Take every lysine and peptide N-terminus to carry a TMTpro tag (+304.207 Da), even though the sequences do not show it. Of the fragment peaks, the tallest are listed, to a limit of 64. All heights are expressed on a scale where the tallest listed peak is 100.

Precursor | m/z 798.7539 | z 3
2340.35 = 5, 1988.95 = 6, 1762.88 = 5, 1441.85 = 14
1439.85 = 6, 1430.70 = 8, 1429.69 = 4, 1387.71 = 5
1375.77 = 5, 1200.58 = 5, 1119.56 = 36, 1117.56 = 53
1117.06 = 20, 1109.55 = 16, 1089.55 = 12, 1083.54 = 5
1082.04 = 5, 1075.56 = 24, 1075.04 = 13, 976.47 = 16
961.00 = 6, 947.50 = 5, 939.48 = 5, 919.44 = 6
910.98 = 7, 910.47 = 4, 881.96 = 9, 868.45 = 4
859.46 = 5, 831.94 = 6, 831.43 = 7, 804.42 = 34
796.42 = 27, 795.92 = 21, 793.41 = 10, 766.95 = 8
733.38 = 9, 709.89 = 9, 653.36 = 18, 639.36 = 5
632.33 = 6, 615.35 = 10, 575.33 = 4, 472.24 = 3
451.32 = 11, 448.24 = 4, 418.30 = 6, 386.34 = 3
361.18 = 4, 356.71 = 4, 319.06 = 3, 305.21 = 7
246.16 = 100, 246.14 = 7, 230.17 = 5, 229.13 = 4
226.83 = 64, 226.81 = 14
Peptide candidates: {"NGRPFMGLQLGDATGTIDAR": 0.99}
Modifications: only the fixed ones
Elemental formula: C96[13C]7H169N29[15N]2O32S
Bonds covered: 12 of 19
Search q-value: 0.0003
Precursor neutral mass: 2393.240 Da
Residues whose order the peaks leave open: N1-R3, P4-M6, G7-Q9, A19-R20
Assignments: 246.16 y(2) +AR, 361.18 y(3) +D, 575.33 y(5) +TI, 632.33 y(6) +G, 733.38 y(7) +T, 804.42 y(8) +A, 919.44 y(9) +D, 976.47 y(10) +G, 1089.55 y(11) +L, 1387.71 y(14) +GLQ, 1762.88 y(17) +PFM, 653.36 b(9)(2+), 709.89 b(10)(2+) +L, 795.92 b(12)(2+) +GD, 831.43 b(13)(2+) +A, 881.96 b(14)(2+) +T, 910.47 b(15)(2+) +G, 961.00 b(16)(2+) +T, 1075.04 b(18)(2+) +ID, 229.13 y(2)-NH3, 1200.58 y(12)-NH3, 615.35 b(3)-NH3, 356.71 b(4)-NH3(2+), 859.46 b(5)-NH3, 305.21 whole tag, 796.42 b(12)(2+)+i

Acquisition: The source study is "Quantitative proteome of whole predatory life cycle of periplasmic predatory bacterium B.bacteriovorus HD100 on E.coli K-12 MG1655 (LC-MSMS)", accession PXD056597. Sample organism: Bdellovibrio bacteriovorus HD100. Experimental condition: strain: HD100 and K-12 MG1655; material: cell pellet; genotype: wild type; medium: Ca/HEPES buffer. Proteins were cut into peptides with trypsin. MS used: Orbitrap Fusion Lumos.